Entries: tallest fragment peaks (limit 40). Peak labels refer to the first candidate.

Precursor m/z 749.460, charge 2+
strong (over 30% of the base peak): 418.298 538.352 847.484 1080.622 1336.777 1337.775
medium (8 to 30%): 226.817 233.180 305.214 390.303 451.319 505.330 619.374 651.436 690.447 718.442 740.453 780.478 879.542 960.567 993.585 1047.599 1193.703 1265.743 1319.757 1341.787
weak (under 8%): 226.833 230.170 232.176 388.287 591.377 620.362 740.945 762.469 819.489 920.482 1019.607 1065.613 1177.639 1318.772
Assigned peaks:
451.319 y1+ +K(+304.21)
538.352 y2+ +S
651.436 y3+ +L
780.478 y4+ +E
879.542 y5+ +V
993.585 y6+ +N
1080.622 y7+ +S
418.298 b1+ +(+304.21)-I
505.330 b2+ +S
619.374 b3+ +N
718.442 b4+ +V
847.484 b5+ +E
960.567 b6+ +L
1047.599 b7+ +S
762.469 y4-H2O+
390.303 a1+
591.377 a3+
690.447 a4+
819.489 a5+
1019.607 a7+
740.453 p-H2O++
740.945 p-NH3++
305.214 tag ion
Best candidate: (+304.21)-ISNVELSK(+304.21), 99%
Modifications: a TMTpro tag on the N-terminus and a TMTpro tag on K8
Calculated monoisotopic mass: 1496.9059 Da
Bonds covered: 7 of 7
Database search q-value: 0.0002
Observed mass: 1496.905 Da
Order not fixed by the main ion series: none

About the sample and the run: Protein digestion was performed with trypsin. Instrument of acquisition: Orbitrap Fusion Lumos.